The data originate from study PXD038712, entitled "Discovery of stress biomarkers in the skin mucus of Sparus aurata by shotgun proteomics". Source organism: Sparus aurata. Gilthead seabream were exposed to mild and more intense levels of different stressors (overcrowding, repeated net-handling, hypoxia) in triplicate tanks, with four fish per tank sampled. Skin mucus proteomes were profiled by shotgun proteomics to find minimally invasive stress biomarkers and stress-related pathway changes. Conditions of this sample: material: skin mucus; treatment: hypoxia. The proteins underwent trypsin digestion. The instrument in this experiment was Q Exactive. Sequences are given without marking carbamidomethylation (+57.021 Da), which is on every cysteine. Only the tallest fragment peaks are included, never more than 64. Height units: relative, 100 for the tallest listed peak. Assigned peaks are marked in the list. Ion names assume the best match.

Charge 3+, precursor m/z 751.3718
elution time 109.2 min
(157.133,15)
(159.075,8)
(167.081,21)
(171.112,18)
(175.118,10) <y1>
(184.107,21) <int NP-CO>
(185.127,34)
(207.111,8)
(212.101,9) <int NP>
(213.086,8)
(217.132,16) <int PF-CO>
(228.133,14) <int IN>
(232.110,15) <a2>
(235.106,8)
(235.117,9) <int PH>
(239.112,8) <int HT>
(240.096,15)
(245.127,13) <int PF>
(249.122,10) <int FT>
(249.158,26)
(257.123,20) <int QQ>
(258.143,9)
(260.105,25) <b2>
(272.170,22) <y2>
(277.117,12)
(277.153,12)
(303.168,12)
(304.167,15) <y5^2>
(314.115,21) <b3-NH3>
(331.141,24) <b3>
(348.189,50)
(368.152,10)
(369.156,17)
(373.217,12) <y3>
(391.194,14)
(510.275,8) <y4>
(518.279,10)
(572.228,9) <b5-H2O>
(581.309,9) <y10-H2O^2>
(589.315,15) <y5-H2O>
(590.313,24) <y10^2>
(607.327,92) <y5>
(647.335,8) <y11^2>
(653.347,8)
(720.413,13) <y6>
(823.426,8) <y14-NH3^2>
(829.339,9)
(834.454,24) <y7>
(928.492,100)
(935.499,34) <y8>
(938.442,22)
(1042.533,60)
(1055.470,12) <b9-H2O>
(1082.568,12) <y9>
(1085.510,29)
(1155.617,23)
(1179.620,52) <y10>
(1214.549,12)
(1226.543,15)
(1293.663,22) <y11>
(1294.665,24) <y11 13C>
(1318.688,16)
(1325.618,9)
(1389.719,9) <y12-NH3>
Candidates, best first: {"QMAMQQQINPFTNLPHTPR": "near certain"}
Modified residues: none; Monoisotopic mass: 2251.0990 Da; Precursor mass error: -2.4 ppm; Matched intensity: 51%; Backbone bonds with an ion: 13 of 18; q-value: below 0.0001; From protein: ATP-dependent RNA helicase DHX15 (DHX15, A0A671WD52); Protein positions: 75-93; Observed mass: 2251.094 Da
Probably co-isolated: IAYINPELALEEK [z=2] - 185.127 [b2], 348.189 [b3], 518.279 [y4], 928.492 [y8], 1042.533 [y9], 1155.617 [y10], 1318.688 [y11]